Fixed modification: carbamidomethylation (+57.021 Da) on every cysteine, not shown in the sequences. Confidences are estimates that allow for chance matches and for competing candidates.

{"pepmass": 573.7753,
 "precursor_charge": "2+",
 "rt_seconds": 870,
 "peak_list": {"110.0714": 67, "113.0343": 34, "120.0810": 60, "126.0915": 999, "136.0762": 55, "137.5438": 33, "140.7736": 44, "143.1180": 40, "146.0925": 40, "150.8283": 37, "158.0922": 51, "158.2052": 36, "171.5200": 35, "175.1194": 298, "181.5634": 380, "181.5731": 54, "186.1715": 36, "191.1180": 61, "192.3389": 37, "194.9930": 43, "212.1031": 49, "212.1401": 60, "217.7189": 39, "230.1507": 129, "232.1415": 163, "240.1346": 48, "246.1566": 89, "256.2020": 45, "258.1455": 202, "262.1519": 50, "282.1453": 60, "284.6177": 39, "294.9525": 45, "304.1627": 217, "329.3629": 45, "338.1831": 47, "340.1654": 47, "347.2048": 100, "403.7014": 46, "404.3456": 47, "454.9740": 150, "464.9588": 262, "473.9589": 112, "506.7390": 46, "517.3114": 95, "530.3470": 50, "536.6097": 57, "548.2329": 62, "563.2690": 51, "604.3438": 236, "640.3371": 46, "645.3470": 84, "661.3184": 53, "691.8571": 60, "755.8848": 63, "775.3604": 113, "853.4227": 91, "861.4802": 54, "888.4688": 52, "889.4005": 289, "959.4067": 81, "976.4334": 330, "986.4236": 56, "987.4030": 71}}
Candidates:
  K[Acetyl]SNNLEDER	almost certain, 99%
Mods: acetylation on K1; Matched intensity: 44%; Bond coverage: 7 of 8; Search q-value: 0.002; Precursor neutral mass: 1145.536 Da; Residues the ladder does not order: E6-D7
Fragment assignments: 175.1194 y1; 304.1627 y2; 548.2329 y4; 661.3184 y5; 775.3604 y6; 889.4005 y7; 976.4334 y8; 258.1455 b2; 158.0922 y1-NH3; 959.4067 y8-NH3; 240.1346 b2-H2O; 143.1180 a1; 230.1507 a2; 126.0915 imm K(ac)-NH3

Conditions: The sample was obtained from Saccharomyces cerevisiae. Recorded for this sample: material: cells; medium: medium lacking leucine and uracil. Enzyme used for proteolysis: trypsin. Precursors were fragmented using HCD; instrument: Orbitrap Eclipse.